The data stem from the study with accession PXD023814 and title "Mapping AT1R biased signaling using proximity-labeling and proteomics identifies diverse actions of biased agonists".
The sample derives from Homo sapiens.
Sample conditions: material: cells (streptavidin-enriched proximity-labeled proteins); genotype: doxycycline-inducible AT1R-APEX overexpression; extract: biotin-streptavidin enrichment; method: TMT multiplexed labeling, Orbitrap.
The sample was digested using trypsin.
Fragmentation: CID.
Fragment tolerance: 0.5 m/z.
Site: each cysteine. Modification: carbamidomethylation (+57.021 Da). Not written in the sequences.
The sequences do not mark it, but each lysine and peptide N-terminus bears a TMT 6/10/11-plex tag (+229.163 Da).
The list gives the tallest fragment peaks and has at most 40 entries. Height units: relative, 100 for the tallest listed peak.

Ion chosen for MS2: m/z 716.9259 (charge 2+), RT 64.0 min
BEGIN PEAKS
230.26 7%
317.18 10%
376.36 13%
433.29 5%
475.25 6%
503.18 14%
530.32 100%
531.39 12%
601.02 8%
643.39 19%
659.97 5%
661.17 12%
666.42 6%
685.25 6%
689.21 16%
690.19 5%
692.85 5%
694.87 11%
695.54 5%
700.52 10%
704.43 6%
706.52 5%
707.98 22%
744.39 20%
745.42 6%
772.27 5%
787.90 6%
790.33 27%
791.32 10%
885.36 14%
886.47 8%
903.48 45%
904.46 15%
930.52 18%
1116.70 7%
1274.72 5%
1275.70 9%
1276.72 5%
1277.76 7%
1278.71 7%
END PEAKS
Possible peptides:
1. SWWTLPGK - 90%
Share of listed intensity explained: 76% | Cleavages seen: 7 of 7 | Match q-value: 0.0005 | Measured neutral mass: 1431.837 Da
Fragment ions: 376.36 -> y1 +K, 433.29 -> y2 +G, 530.32 -> y3 +P, 643.39 -> y4 +L, 744.39 -> y5 +T, 930.52 -> y6 +W, 1116.70 -> y7 +W, 317.18 -> b1 +S, 503.18 -> b2 +W, 689.21 -> b3 +W, 790.33 -> b4 +T, 903.48 -> b5 +L, 772.27 -> b4-H2O, 885.36 -> b5-H2O, 475.25 -> a2, 707.98 -> parent-H2O^2, 531.39 -> y3 iso1, 690.19 -> b3 iso1, 745.42 -> y5 iso1, 791.32 -> b4 iso1, 886.47 -> b5-H2O iso1, 904.46 -> b5 iso1